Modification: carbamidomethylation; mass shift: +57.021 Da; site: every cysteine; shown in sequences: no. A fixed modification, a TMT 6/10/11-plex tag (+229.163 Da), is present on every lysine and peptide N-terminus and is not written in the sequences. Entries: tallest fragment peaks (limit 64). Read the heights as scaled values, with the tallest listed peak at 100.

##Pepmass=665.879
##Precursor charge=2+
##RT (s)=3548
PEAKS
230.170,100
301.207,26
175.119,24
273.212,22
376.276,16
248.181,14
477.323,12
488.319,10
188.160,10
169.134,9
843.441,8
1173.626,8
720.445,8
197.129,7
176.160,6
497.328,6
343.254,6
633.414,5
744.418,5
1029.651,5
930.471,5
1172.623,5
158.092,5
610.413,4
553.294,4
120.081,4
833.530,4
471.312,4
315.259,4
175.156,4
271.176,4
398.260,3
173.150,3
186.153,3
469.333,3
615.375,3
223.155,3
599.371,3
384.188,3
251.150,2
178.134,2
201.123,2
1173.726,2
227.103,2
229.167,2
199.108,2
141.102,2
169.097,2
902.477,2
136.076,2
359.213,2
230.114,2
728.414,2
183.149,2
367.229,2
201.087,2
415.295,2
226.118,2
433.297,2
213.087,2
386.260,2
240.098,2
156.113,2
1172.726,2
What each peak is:
158.092 y1-NH3
175.119 y1
230.170 intact tag
271.176 y2-NH3
315.259 a1
343.254 b1
471.312 b2
488.319 y4
599.371 b3
728.414 b4
843.441 b5
902.477 a6
930.471 b6
Rank 1: LQQEN(deam)SILR (confident)
Calculated mass: 1329.7455 Da | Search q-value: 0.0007 | Protein's organism: Mus musculus | Measured neutral mass: 1329.743 Da

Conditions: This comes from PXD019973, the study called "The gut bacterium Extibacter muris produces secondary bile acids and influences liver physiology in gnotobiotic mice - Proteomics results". The biological material was derived from Mus musculus. Sample details: material: liver. Proteolysis: trypsin. Mass spectrometer: Q Exactive HF.